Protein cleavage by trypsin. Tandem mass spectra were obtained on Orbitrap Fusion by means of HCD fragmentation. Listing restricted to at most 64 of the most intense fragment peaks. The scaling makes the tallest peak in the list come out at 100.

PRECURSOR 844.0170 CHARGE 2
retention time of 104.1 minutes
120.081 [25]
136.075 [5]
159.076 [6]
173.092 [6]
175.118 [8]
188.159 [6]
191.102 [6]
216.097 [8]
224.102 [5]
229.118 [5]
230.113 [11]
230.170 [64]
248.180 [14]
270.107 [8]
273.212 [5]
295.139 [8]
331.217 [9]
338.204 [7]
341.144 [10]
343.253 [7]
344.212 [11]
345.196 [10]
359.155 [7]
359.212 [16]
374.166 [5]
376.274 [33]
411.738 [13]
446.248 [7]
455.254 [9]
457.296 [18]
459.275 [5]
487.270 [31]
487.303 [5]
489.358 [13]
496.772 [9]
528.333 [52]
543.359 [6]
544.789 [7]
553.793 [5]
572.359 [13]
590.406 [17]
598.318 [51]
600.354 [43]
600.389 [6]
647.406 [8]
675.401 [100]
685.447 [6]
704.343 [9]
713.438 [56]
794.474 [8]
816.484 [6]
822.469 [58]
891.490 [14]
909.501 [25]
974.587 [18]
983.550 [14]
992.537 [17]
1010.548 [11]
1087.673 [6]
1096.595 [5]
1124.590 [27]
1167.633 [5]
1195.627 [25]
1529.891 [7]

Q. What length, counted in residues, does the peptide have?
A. Number of residues: 11.

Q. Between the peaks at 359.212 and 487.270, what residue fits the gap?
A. The two peaks differ by 128.058; this matches glutamine (Q), residue mass 128.059.

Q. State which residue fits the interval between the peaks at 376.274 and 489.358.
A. With a residue mass of 113.084, leucine or isoleucine (L/I) matches the gap of 113.084.

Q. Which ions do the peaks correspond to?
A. y1 at 376.27 | y2 at 489.36 | y3 at 590.41 | y7 at 974.59 | y8 at 1087.67 | b1 at 359.21 | b2 at 487.27 | b3 at 600.35 | b4 at 713.44 | a1 at 331.22 | a2 at 459.28 | a3 at 572.36 | a4 at 685.45 | whole tag at 230.17

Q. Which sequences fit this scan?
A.
  [TMT6plex]-EQLLMPGVTLK[TMT6plex]	0.99